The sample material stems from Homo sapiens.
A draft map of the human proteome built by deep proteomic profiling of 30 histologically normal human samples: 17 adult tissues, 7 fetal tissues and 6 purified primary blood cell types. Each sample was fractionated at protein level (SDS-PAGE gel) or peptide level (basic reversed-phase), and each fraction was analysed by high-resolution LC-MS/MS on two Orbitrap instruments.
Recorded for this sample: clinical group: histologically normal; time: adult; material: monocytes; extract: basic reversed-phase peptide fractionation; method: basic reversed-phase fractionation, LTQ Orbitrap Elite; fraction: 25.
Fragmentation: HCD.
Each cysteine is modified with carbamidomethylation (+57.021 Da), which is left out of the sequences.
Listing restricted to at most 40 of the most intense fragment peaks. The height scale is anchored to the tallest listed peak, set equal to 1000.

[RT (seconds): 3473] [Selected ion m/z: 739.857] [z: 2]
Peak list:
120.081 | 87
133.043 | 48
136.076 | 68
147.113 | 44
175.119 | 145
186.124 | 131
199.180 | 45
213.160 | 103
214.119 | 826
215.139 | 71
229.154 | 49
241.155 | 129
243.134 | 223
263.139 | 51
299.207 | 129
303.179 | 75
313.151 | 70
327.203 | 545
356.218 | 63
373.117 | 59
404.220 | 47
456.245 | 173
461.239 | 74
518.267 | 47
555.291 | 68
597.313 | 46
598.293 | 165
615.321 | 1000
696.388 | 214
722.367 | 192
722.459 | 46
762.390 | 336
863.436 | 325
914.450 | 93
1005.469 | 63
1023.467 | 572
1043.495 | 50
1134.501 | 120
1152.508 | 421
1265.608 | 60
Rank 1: [+43.0058]-GLLECTFPNTGAR
How sure: almost certain, 99%
Molecular formula: C62H99N19O21S
Monoisotopic mass: 1477.6984 Da
Explained intensity: 79%
Bonds covered: 9 of 12
Neutral mass: 1477.699 Da
Stretches of unproven order: G1-L2, N9-T10, G11-A12
Fragment annotation: 615.321 = y6; 214.119 = b2; 1023.467 = y9; 327.203 = b3; 1152.508 = y10; 762.390 = y7; 863.436 = y8; 243.134 = internal-LE; 456.245 = b4; 598.293 = y6-NH3; 175.119 = y1; 186.124 = a2; 299.207 = a3; 1134.501 = y10-H2O; 120.081 = Imm-F; 303.179 = y3; 215.139 = internal-LE-CO; 313.151 = internal-PNT; 356.218 = internal-LLE; 133.043 = Imm-C(cam); 518.267 = y5; 597.313 = y6-H2O